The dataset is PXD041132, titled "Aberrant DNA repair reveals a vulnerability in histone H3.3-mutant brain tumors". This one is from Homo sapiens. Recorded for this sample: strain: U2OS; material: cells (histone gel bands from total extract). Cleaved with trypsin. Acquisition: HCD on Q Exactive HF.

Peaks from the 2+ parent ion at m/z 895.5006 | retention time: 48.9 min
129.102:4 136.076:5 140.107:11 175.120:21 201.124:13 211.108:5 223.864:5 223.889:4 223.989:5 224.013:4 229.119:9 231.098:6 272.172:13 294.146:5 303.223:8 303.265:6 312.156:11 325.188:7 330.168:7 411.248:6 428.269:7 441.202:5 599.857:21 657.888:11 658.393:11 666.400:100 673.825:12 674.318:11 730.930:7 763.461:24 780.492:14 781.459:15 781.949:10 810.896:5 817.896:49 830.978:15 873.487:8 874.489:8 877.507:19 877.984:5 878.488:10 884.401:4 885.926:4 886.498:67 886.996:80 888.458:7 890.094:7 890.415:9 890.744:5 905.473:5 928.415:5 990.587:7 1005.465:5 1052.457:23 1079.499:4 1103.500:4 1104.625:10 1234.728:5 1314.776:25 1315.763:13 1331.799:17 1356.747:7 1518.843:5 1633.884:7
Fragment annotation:
  175.120 y1
  201.124 a2
  211.108 b2-H2O
  229.119 b2
  231.098 int TE
  272.172 y2
  312.156 b3-H2O
  325.188 int PLN
  330.168 b3
  411.248 y3-NH3
  428.269 y3
  441.202 b4-H2O
  657.888 y11-NH3++
  658.393 y11-NH3++ 13C
  666.400 y11++
  730.930 y12++
  763.461 y6-NH3
  780.492 y6
  781.459 y13++
  830.978 y14++
  877.507 y7-NH3
  886.498 prec-H2O++
  886.996 prec-NH3++
  990.587 y8-NH3
  1104.625 y9-NH3
  1234.728 y10
  1314.776 y11-NH3
  1331.799 y11
  1518.843 b13
Candidate: EVTEPLNLNPAK[Propionyl]RPR [strong]
Mods: propionylation on K12; Elemental formula: C78H132N24O24; Precursor mass error: +1.1 ppm; Intensity explained: 64%; Backbone bonds with an ion: 9 of 14; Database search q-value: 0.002; Protein match: N-acylneuraminate cytidylyltransferase (CMAS, Q8NFW8); Position in protein: 189-203; Precursor neutral mass: 1788.987 Da; Residues the ladder does not order: L6-N9, P10-K12